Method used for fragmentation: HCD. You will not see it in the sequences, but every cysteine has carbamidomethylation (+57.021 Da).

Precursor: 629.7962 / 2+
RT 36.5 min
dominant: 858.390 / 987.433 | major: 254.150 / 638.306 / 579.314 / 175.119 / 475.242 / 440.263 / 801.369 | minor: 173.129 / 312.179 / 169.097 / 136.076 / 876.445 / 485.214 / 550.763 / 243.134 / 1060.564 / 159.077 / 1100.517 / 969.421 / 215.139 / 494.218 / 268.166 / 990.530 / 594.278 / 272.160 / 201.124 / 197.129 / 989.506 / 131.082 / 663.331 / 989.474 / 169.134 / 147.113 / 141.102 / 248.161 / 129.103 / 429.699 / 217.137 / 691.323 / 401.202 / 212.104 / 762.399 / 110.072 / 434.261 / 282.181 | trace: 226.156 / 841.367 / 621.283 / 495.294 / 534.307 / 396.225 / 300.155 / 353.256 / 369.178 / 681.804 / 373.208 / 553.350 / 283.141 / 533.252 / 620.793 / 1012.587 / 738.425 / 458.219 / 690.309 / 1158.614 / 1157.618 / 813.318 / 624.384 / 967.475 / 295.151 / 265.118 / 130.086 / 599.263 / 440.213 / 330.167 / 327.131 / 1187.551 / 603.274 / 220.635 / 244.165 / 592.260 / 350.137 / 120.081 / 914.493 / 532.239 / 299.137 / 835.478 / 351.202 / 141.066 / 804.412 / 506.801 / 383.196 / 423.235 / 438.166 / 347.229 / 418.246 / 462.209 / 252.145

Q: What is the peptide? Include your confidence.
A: ASIEGYYYHR, 99%

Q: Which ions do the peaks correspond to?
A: y6 858.390, y7 987.433, b3-H2O 254.150, y4 638.306, y1 175.119, y3 475.242, y5 801.369, internal SI-CO 173.129, y2 312.179, imm(Y) 136.076, y7-H2O(2+) 485.214, y8(2+) 550.763, internal IE 243.134, b2 159.077, y8 1100.517, y7-H2O 969.421, internal IE-CO 215.139, y7(2+) 494.218, y9(2+) 594.278, b3 272.160, internal SI 201.124, a2 131.082, y6(2+) 429.699, b4 401.202, imm(H) 110.072, y6-NH3 841.367, b6 621.283, internal IEG 300.155, a4 373.208, precursor-H2O(2+) 620.793, y2-NH3 295.151, b5-H2O 440.213, internal SIE 330.167, y9 1187.551, b6-H2O 603.274, a3 244.165, internal EGY 350.137, b2-H2O 141.066, b4-H2O 383.196